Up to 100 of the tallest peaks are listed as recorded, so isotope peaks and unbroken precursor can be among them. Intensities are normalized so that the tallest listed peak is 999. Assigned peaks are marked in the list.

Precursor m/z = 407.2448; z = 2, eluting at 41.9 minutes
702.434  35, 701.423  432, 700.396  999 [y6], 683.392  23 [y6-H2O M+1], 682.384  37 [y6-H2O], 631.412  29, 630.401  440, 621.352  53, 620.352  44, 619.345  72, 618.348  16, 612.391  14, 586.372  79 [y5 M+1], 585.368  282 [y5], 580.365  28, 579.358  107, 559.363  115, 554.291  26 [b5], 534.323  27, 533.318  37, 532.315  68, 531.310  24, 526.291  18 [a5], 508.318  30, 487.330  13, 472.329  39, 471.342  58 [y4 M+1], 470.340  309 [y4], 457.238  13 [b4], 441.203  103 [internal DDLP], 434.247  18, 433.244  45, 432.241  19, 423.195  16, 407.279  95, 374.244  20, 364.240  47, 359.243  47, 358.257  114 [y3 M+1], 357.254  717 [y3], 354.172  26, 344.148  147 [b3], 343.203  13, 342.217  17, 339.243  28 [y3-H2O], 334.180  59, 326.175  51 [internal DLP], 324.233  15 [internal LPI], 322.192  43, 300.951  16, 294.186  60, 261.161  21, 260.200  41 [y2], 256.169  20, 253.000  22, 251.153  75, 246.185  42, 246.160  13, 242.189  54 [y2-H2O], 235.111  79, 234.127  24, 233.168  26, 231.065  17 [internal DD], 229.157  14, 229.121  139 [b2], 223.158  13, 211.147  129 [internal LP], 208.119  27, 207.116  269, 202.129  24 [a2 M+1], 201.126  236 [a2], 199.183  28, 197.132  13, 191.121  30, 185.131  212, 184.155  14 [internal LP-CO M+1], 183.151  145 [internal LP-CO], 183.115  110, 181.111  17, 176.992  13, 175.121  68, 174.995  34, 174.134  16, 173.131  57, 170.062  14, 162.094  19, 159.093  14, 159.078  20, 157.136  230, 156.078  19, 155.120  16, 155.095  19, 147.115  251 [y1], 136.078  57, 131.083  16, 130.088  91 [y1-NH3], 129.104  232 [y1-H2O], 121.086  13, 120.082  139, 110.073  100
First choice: IDDLPIK [0.99]
Elemental formula: C37H64N8O12
Calculated monoisotopic mass: 812.4644 Da
Error: +13.1 ppm
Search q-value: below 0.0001
Organism: Leuconostoc gasicomitatum
Neutral mass: 812.475 Da
Order not shown by the fragments: none
Probably co-isolated: IAASLALR (2+, m/z 407.77): y1 175.121, b2 185.131, b3 256.169, b4 343.203, y3 359.243, y4 472.329, y5 559.363, y6 630.401

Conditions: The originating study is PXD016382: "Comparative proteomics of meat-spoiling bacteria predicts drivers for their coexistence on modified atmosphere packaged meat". Conditions of this sample: material: bacterial cells; medium: meat simulation medium; time: exponential growth phase. Protease: trypsin. These are HCD spectra acquired on Q Exactive HF-X.